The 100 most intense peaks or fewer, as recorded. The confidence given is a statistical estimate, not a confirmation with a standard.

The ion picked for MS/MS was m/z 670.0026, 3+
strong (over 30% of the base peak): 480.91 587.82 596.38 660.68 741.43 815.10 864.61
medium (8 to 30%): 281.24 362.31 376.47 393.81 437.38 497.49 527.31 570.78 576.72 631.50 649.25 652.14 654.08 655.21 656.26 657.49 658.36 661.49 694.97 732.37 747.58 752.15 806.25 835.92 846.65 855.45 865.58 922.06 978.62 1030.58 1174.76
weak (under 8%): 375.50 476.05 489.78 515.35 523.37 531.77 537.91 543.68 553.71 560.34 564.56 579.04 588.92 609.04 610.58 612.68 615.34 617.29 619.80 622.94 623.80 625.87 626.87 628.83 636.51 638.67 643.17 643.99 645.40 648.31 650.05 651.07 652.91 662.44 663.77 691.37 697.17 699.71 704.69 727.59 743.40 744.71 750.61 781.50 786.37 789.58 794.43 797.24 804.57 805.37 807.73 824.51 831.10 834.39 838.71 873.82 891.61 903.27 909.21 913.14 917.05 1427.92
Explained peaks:
281.24 y(2)
527.31 y(4)
834.39 y(7)
1030.58 y(9)
497.49 b(3)
747.58 b(5)
804.57 b(6)
891.61 b(7)
978.62 b(8)
1174.76 b(10)
587.82 b(10)++
631.50 b(11)++
741.43 b(13)++
815.10 b(14)++
864.61 b(15)++
922.06 b(16)++
362.31 y(3)-H2O
480.91 b(8)-H2O++
806.25 b(14)-H2O++
Best match: [+229.1629]-APVYSGSSPVSGYFVDF - 0.90
Calculated mass: 2006.9828 Da; Explained intensity: 40%; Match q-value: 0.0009; Source protein: Myomesin 2 (Myom2, Q14BI5); Residues: 835-851

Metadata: Material from Mus musculus was analysed. Experimental condition: strain: Diversity Outbred; material: heart; mixed in run: 10 mice of ages 6, 12 and 18 months, both sexes. The protease used was trypsin. These are CID spectra acquired on Orbitrap Fusion. Fragment masses are of low resolution, good to about 0.5 m/z.